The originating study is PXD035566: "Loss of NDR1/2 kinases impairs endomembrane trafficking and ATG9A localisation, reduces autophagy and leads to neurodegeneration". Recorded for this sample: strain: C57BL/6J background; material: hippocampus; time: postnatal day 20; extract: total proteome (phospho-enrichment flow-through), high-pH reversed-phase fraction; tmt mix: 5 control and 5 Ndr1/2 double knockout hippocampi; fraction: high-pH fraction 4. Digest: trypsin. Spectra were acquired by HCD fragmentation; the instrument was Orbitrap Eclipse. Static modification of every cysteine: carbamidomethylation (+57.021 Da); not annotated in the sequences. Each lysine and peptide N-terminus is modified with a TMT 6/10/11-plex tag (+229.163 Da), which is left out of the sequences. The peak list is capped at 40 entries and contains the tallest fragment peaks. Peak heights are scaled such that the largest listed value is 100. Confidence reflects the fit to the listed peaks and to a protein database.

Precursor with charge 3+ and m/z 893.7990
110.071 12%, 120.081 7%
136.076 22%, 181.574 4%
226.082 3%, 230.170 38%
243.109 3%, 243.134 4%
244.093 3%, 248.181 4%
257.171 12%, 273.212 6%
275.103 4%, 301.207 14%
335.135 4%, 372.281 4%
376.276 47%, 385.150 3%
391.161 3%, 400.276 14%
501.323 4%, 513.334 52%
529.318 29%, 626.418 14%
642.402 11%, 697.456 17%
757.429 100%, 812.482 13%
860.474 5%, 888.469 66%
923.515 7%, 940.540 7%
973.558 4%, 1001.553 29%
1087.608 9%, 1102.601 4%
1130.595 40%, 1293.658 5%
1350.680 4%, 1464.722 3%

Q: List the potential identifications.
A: {"AVELDMLEYGNQFQDALHK": "confident, 99%"}

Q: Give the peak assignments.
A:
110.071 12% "H immonium", 120.081 7% "F immonium"
136.076 22% "Y immonium", 181.574 4% "?"
226.082 3% "?", 230.170 38% "cleaved tag"
243.109 3% "int. NQ", 243.134 4% "int. EL"
244.093 3% "int. QD", 248.181 4% "?"
257.171 12% "y2++", 273.212 6% "a1+"
275.103 4% "?", 301.207 14% "b1+"
335.135 4% "int. YGN", 372.281 4% "a2+"
376.276 47% "y1+", 385.150 3% "?"
391.161 3% "int. FQD", 400.276 14% "b2+"
501.323 4% "a3+", 513.334 52% "y2+"
529.318 29% "b3+", 626.418 14% "y3+"
642.402 11% "b4+", 697.456 17% "y4+"
757.429 100% "b5+", 812.482 13% "y5+"
860.474 5% "a6+", 888.469 66% "b6+"
923.515 7% "y6-NH3+", 940.540 7% "y6+"
973.558 4% "a7+", 1001.553 29% "b7+"
1087.608 9% "y7+", 1102.601 4% "a8+"
1130.595 40% "b8+", 1293.658 5% "b9+"
1350.680 4% "b10+", 1464.722 3% "b11+"

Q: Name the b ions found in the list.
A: b1, b2, b3, b4, b5, b6, b7, b8, b9, b10 and b11.

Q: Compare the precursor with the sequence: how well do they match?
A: Calculation gives m/z 893.7999, hence an error of -1.0 ppm.